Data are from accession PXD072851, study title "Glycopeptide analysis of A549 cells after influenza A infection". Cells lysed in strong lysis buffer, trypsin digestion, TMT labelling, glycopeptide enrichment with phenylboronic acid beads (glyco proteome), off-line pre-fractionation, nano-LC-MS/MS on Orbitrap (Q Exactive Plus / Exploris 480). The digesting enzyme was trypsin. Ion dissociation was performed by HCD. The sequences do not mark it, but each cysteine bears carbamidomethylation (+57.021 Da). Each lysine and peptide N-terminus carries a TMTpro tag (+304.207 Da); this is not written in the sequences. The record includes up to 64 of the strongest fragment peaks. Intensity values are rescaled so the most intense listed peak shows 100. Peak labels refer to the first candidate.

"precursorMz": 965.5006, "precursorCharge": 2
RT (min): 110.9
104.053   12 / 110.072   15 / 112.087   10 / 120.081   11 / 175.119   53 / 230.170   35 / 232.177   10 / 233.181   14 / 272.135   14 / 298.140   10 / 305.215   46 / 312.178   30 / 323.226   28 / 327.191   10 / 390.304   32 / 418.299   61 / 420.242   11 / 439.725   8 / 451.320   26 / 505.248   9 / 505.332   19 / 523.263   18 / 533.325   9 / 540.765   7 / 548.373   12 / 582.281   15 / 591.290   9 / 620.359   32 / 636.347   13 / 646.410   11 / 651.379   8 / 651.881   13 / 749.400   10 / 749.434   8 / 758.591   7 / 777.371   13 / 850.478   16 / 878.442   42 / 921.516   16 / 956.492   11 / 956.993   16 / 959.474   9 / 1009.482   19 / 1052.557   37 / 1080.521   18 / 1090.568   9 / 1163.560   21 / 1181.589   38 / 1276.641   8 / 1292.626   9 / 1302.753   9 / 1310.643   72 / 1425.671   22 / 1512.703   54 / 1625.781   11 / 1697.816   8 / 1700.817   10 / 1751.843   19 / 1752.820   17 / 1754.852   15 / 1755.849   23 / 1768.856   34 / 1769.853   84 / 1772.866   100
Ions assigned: y11 at 1310.643; b1 at 418.299; y13 at 1512.703; y1 at 175.119; intact tag at 305.215; b5 at 878.442; y9 at 1052.557; b3 at 620.359; a1 at 390.304; y12 at 1425.671; b8-18 at 1163.560; b6 at 1009.482; b2 at 505.332; y4 at 523.263; b7 at 1080.521; y8 at 921.516; prec-17^2+ at 956.993; y7 at 850.478; y2-17 at 272.135; y5 at 636.347; M immonium at 104.053; F immonium at 120.081; prec-18^2+ at 956.492; R-17 immonium at 112.087; b4 at 749.400; y4-18 at 505.248; y11-18 at 1292.626; b9-18 at 1276.641; y6 at 749.434
Best match: LSDEEMATILSFNR
Confidence: 99%
Modified residues: only the fixed ones
Precursor mass error: +1.5 ppm
Explained intensity: 51%
Backbone bonds with an ion: 11 of 13
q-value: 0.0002
Measured neutral mass: 1928.987 Da